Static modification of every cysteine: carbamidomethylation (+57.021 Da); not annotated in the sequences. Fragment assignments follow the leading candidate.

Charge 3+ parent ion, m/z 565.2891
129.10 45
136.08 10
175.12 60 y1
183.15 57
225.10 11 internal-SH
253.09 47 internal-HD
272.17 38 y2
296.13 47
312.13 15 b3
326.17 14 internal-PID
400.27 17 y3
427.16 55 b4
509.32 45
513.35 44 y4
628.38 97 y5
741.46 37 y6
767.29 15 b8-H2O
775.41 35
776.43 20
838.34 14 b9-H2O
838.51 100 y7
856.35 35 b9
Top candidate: SSHDPSSSAPIDIKPR
Confidence: 99%
Could also be: none in contention
PTMs: none
Error: +1.4 ppm
Intensity explained: 70%
Bonds covered: 9 of 15
Order not shown by the fragments: S1-H3, P5-A9

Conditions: The sample was sourced from Microbacterium sp. Recorded for this sample: strain: HG3. enzyme=trypsin. The spectra were recorded on Q Exactive HF.